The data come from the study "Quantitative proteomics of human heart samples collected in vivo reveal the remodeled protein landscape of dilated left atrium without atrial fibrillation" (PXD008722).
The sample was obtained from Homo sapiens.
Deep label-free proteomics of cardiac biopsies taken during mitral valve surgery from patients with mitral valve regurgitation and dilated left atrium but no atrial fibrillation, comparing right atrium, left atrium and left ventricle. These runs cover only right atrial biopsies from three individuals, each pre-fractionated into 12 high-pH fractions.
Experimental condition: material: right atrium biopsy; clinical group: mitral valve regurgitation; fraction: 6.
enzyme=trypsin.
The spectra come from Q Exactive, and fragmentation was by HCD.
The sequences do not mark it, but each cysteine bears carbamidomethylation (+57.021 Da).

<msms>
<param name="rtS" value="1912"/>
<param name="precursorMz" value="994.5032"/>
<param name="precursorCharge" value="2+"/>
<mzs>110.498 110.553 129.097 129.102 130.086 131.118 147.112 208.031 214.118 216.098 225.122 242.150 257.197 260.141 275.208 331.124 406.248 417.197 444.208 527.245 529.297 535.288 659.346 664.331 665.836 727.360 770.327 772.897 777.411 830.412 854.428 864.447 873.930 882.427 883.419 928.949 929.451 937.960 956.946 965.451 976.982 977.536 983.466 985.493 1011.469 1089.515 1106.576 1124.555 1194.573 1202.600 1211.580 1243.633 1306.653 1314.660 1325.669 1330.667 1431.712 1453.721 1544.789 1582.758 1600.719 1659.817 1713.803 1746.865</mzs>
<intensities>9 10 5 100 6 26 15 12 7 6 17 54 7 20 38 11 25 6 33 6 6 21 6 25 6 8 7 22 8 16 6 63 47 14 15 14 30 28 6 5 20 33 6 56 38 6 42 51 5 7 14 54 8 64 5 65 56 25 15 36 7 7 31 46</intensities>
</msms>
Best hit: IQSDLTSHEISLEEMKK, almost certain
Mods: none
Calculated monoisotopic mass: 1986.9932 Da
Error: -0.7 ppm
Species: Homo sapiens
Precursor neutral mass: 1986.992 Da
Order not fixed by the main ion series: none
Marked peaks: {"y1-H2O+": 129.102, "y1-NH3+": 130.086, "y1+": 147.112, "int. QS": 216.098, "b2-NH3+": 225.122, "b2+": 242.150, "y2-H2O+": 257.197, "int. MK": 260.141, "y2+": 275.208, "int. QSD": 331.124, "y3+": 406.248, "int. SDLT": 417.197, "b4+": 444.208, "y4+": 535.288, "y5+": 664.331, "y11++": 665.836, "b13++": 727.360, "y13++": 772.897, "y6+": 777.411, "y14++": 830.412, "y7+": 864.447, "y15++": 873.930, "b8+": 882.427, "y16-H2O++": 928.949, "y16-NH3++": 929.451, "y16++": 937.960, "y8+": 977.536, "parent-H2O++": 985.493, "b9+": 1011.469, "y9+": 1106.576, "b10+": 1124.555, "b11-NH3+": 1194.573, "b11+": 1211.580, "y10+": 1243.633, "b12-H2O+": 1306.653, "y11+": 1330.667, "y12+": 1431.712, "b13+": 1453.721, "y13+": 1544.789, "b14+": 1582.758, "y14+": 1659.817, "b15+": 1713.803, "y15+": 1746.865}